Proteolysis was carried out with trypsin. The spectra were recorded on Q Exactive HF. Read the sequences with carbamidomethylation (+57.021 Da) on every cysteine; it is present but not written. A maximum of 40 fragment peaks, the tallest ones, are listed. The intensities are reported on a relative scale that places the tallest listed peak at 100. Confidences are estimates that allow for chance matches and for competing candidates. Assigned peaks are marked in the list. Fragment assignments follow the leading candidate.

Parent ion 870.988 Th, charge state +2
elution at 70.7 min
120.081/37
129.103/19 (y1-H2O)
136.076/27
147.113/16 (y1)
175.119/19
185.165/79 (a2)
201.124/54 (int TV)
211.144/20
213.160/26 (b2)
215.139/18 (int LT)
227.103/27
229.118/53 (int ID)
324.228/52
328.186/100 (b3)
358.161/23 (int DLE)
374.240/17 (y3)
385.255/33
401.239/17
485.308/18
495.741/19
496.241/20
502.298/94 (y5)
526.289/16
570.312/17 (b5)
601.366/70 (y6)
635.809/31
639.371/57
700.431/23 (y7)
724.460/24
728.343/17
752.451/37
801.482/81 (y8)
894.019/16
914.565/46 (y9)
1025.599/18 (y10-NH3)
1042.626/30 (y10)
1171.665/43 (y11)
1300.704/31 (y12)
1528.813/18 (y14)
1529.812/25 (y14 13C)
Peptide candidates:
1. VIDLEEQLTVVGANIK	99%
Chemical formula: C77H133N19O26 | Calculated mass: 1739.9669 Da | Intensity explained: 65% | Precursor neutral mass: 1739.961 Da | Residues the ladder does not order: V1-I2, G12-A13, N14-I15